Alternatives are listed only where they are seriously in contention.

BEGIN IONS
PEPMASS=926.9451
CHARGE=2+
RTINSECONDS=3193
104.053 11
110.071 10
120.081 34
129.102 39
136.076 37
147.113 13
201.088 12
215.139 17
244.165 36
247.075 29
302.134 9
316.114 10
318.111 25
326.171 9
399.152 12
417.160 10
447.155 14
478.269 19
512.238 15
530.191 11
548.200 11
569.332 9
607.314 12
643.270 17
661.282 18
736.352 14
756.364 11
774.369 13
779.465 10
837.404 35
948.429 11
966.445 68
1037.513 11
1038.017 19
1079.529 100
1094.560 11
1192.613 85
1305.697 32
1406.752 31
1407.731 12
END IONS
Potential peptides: {"MDAETLLLETEESMLK": 0.90}
Modified residues: none
Chemical formula: C78H133N17O30S2
Calculated monoisotopic mass: 1851.8846 Da
Precursor mass error: -4.8 ppm
Cleavages seen: 12 of 15
Observed mass: 1851.876 Da
Order not fixed by the main ion series: M1-D2, S13-L15
Fragment assignments: 104.053: Imm-M; 129.102: y1-H2O; 147.113: y1; 201.088: internal AE; 215.139: internal TL; 247.075: b2; 302.134: internal AET; 316.114: internal DAE; 318.111: b3; 417.160: internal DAET; 447.155: b4; 478.269: y4; 530.191: b5-H2O; 548.200: b5; 607.314: y5; 643.270: b6-H2O; 661.282: b6; 736.352: y6; 756.364: b7-H2O; 774.369: b7; 837.404: y7; 948.429: y8-H2O; 966.445: y8; 1079.529: y9; 1192.613: y10; 1305.697: y11; 1406.752: y12

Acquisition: This one is from Akkermansia muciniphila ATCC BAA-835. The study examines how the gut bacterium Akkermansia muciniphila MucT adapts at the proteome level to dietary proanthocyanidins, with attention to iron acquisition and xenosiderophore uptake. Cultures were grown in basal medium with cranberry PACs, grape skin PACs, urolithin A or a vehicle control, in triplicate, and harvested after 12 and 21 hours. Sample conditions: strain: MucT (ATCC BAA-835); material: cells; medium: basal medium; treatment: vehicle control; time: 12 h. The enzyme used for digestion was trypsin. Mass spectrometer Orbitrap Exploris 480, fragmentation HCD.